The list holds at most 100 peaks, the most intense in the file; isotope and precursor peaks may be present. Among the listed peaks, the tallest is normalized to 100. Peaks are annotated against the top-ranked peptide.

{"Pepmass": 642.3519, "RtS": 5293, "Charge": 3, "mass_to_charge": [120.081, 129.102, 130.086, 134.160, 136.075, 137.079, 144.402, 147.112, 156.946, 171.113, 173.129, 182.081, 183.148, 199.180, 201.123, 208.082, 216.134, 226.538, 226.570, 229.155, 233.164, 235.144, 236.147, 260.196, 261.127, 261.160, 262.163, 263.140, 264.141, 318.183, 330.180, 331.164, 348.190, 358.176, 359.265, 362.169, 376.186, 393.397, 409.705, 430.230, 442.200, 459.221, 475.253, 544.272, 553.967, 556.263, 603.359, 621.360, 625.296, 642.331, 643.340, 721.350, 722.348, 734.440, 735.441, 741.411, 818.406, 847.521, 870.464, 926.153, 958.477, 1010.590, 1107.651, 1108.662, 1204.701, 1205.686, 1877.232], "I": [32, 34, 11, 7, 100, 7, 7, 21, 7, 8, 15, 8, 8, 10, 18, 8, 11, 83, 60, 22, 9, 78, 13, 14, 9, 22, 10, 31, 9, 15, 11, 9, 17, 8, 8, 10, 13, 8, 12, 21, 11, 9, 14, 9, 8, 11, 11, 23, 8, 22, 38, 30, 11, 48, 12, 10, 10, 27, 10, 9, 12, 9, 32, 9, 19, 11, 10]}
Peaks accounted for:
ion	m/z
y_1 +K	147.112
y_2 +I	260.196
y_3 +V	359.265
y_5 +FD	621.360
y_6 +L	734.440
y_7 +I	847.521
y_8 +Y	1010.590
y_9 +P	1107.651
y_10 +P	1204.701
b_2 +YV	263.140
b_6	721.350
b_7 +P	818.406
b_7(2+)	409.705
y_1-18	129.102
y_1-17	130.086
y_5-18	603.359
a_2	235.144
internal SK	216.134
internal LF-28	233.164
internal LF	261.160
internal PPY	358.176
internal FDV	362.169
internal LFD	376.186
internal VSKD	430.230
internal SKDQ	459.221
internal LFDV	475.253
imm. F	120.081
imm. Y	136.075
imm. Y 13C	137.079
a_2 13C	236.147
b_2 13C	264.141
b_6 13C	722.348
y_6 13C	735.441
y_9 13C	1108.662
Shortlist: {"YVSKDQPPYILFDVIK": "high"}
PTMs: none
Mass error: -0.4 ppm
Share of listed intensity explained: 59%
Bond coverage: 10 of 15
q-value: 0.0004
From protein: Maltodextrin glycosyltransferase (CBS1_04655, A0ABX5QSK9)
Taxon: Fervidobacterium changbaicum
Measured neutral mass: 1924.034 Da
Stretches of unproven order: Y1-V2, S3-Q6, F12-D13

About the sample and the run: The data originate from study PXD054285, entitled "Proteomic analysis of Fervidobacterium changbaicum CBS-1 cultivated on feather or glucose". Source species: Fervidobacterium changbaicum. Sample details: strain: CBS-1; genome: CP026721. The protease used was trypsin. MS instrument: Orbitrap Exploris 480.